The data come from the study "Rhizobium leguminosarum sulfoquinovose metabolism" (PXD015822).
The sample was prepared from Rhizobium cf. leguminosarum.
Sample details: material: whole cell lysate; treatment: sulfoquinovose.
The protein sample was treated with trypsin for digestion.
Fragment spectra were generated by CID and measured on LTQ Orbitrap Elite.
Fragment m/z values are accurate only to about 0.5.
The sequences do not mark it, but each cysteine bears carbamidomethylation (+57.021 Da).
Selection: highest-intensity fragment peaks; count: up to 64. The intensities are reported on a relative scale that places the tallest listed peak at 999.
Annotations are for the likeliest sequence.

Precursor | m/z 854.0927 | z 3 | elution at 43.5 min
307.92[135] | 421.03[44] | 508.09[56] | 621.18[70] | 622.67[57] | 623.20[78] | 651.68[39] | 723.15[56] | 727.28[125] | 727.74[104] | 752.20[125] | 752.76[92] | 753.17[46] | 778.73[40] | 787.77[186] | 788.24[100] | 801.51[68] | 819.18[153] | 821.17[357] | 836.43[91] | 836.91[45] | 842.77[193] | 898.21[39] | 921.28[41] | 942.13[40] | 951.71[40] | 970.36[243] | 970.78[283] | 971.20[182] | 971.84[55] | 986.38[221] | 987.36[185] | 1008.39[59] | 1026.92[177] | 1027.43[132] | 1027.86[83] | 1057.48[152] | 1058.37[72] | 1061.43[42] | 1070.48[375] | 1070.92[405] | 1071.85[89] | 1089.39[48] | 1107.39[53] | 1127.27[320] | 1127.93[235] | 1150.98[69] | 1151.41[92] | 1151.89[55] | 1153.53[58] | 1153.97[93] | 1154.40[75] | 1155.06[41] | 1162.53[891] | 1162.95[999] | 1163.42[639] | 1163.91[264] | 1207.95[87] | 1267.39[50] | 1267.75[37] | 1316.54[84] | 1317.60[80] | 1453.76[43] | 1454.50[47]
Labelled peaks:
307.92 → b3
421.03 → b4
508.09 → b5
727.28 → y14²⁺
752.20 → b15²⁺
778.73 → b16-H2O²⁺
787.77 → b16²⁺
821.17 → y24³⁺
836.43 → b17²⁺
921.28 → b9
942.13 → y18²⁺
970.78 → y19²⁺
986.38 → y9
1008.39 → b10
1026.92 → y20²⁺
1057.48 → y10
1058.37 → y10 iso1
1061.43 → y21-H2O²⁺
1070.92 → y21²⁺
1089.39 → b11-H2O
1107.39 → b11
1127.27 → y22²⁺
1151.41 → b23²⁺
1153.53 → y23-H2O²⁺
1154.40 → y11-H2O
1162.95 → y23²⁺
1207.95 → b24²⁺
1316.54 → y13
1317.60 → y13 iso1
1453.76 → y14
ID: VHALSIGENSVHGSDAPETAAQEIK - very high
PTMs: none
Calculated monoisotopic mass: 2559.2565 Da
Explained intensity: 48%
Cleavages seen: 16 of 24